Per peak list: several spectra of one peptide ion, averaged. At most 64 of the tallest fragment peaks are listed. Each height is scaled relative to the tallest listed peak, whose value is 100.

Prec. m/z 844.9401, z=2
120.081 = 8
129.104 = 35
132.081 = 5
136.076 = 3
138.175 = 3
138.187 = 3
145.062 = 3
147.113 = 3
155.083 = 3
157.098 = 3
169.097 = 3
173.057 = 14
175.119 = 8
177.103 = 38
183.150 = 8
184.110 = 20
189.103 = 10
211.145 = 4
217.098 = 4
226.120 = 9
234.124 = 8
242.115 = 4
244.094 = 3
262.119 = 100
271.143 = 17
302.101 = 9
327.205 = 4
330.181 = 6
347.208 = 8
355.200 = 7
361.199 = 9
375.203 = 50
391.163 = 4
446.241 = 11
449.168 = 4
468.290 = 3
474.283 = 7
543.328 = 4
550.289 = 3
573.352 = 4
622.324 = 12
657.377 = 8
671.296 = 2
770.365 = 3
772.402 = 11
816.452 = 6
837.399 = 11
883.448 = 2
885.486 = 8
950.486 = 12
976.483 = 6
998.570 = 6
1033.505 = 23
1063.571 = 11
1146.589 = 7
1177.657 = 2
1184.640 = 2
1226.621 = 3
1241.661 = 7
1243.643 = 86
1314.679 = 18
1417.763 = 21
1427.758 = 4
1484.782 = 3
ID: (+57.02)-FGLAPLGC(+57.02)GWVIWR - 99%
Modified residues: carbamidomethylation on the N-terminus and carbamidomethylation on C8
Formula: C81H117N21O17S
Explained intensity: 60%
Bond coverage: 12 of 13
Order taken from the database: G9-W10
Fragment assignments: imm. F (120.08) | internal-AP (169.10) | y1 (175.12) | a1 (177.10) | internal-PL-CO (183.15) | internal-PL (211.15) | a2 (234.12) | b2 (262.12) | a3 (347.21) | y2 (361.20) | b3 (375.20) | b4 (446.24) | y3 (474.28) | y4 (573.35) | y10++ (622.32) | internal-PLGC(+57.02)GW (671.30) | y6 (816.45) | y7 (976.48) | y8 (1033.51) | y9 (1146.59) | y10-NH3 (1226.62) | y10 (1243.64) | y11 (1314.68) | y12 (1427.76) | y13 (1484.78)

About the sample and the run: Sample: Escherichia coli. Fragmented using HCD.